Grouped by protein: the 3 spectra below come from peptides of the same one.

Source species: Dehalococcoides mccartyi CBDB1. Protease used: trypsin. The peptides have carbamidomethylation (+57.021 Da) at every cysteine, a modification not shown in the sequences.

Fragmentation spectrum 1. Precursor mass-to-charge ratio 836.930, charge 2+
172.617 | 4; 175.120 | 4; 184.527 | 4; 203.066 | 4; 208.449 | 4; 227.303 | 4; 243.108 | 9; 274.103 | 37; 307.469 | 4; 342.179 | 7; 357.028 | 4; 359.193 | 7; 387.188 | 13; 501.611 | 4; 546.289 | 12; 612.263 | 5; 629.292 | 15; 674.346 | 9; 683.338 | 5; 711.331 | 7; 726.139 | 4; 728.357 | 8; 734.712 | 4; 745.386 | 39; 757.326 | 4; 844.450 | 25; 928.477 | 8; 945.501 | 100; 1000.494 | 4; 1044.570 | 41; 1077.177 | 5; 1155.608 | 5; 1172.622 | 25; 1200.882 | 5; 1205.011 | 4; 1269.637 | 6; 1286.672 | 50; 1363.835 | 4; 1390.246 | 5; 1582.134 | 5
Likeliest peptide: SDAINQVTVAQELER (prob. 99%)
Ions assigned: 175.12 (y1), 203.07 (b2), 243.11 (int(NQ)), 274.10 (b3), 342.18 (int(NQV)), 359.19 (a4), 387.19 (b4), 546.29 (y4), 612.26 (b6-NH3), 629.29 (b6), 674.35 (y5), 711.33 (b7-NH3), 728.36 (b7), 745.39 (y6), 844.45 (y7), 928.48 (b9), 945.50 (y8), 1044.57 (y9), 1155.61 (y10-NH3), 1172.62 (y10), 1269.64 (y11-NH3), 1286.67 (y11)

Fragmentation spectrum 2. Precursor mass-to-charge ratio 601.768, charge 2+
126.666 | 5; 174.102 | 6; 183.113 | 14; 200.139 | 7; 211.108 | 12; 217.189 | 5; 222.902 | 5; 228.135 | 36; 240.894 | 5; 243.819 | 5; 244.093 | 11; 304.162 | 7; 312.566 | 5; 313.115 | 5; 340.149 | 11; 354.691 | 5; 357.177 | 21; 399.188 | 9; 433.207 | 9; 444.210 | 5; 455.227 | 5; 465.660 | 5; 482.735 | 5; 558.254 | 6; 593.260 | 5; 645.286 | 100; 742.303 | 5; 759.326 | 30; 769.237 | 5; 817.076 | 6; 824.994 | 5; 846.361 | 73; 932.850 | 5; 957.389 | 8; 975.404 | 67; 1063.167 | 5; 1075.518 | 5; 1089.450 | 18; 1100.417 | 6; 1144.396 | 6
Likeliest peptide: LNESNPDEER (prob. 99%)
Ions assigned: 200.14 (a2), 211.11 (b2-NH3), 228.14 (b2), 244.09 (int(NE)), 304.16 (y2), 340.15 (b3-NH3), 357.18 (b3), 433.21 (y3), 444.21 (b4), 558.25 (b5), 593.26 (prec-NH3 2+), 645.29 (y5), 742.30 (y6-NH3), 759.33 (y6), 846.36 (y7), 957.39 (y8-H2O), 975.40 (y8), 1089.45 (y9)

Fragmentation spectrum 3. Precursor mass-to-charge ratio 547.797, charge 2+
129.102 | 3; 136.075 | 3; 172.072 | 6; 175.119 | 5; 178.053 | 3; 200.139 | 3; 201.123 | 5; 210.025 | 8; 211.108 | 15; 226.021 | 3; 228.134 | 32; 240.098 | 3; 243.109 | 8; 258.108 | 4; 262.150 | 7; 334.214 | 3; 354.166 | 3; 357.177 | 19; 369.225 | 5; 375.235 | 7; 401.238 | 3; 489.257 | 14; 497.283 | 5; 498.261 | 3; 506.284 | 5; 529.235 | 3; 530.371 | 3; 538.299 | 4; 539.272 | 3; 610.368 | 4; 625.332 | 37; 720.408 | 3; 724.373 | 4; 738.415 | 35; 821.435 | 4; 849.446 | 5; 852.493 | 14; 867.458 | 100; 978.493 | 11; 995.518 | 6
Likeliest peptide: VQEISYISR (prob. 99%)
Ions assigned: 136.08 (immonium Y), 175.12 (y1), 200.14 (a2), 201.12 (int(IS)), 211.11 (b2-NH3), 228.13 (b2), 240.10 (int(QE-H2O)), 258.11 (int(QE)), 262.15 (y2), 357.18 (b3), 375.24 (y3), 489.26 (y8-H2O 2+), 498.26 (y8 2+), 538.30 (y4), 625.33 (y5), 720.41 (y6-H2O), 738.42 (y6), 849.45 (y7-H2O), 867.46 (y7), 978.49 (y8-NH3), 995.52 (y8)

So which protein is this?
Replicative DNA helicase (dnaB, A0A916KM11).

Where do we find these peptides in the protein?
SDAINQVTVAQELER (59-73), LNESNPDEER (263-272), VQEISYISR (334-342).

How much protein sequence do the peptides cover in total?
34/458 residues (7%).